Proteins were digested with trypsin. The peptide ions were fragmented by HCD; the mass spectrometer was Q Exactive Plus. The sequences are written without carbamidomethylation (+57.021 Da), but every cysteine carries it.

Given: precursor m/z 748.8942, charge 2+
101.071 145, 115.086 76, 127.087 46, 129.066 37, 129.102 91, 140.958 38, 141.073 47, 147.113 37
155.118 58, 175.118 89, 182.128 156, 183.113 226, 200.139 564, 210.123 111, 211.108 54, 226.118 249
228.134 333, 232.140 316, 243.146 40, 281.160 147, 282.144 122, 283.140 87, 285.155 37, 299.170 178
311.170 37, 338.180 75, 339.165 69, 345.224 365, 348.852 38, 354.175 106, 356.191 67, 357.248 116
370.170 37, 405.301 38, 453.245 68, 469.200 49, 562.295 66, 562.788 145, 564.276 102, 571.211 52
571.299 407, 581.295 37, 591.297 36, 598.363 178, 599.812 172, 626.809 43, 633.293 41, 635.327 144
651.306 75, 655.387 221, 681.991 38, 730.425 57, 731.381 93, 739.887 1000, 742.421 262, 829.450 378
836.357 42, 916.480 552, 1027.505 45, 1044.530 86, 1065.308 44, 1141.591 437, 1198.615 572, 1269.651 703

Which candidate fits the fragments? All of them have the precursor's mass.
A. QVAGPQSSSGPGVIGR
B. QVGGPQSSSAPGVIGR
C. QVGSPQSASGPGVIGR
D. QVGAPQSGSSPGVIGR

QVAGPQSSSGPGVIGR, choice A.

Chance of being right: 0.99
Interpreted peaks:
m/z 175.118: y1+
m/z 232.140: y2+
m/z 345.224: y3+
m/z 598.363: y6+
m/z 655.387: y7+
m/z 742.421: y8+
m/z 829.450: y9+
m/z 916.480: y10+
m/z 1044.530: y11+
m/z 1141.591: y12+
m/z 571.299: y12++
m/z 1198.615: y13+
m/z 599.812: y13++
m/z 1269.651: y14+
m/z 635.327: y14++
m/z 228.134: b2+
m/z 299.170: b3+
m/z 356.191: b4+
m/z 453.245: b5+
m/z 1027.505: y11-NH3+
m/z 562.295: y12-H2O++
m/z 562.788: y12-NH3++
m/z 591.297: y13-NH3++
m/z 626.809: y14-NH3++
m/z 210.123: b2-H2O+
m/z 211.108: b2-NH3+
m/z 281.160: b3-H2O+
m/z 282.144: b3-NH3+
m/z 338.180: b4-H2O+
m/z 339.165: b4-NH3+
m/z 564.276: b6-NH3+
m/z 651.306: b7-NH3+
m/z 101.071: a1+
m/z 200.139: a2+
m/z 739.887: parent-H2O++
m/z 129.066: int(AG)
m/z 226.118: int(PQ)
m/z 283.140: int(GPQ)
m/z 311.170: int(GPGV)
m/z 354.175: int(AGPQ)
m/z 370.170: int(GPQS)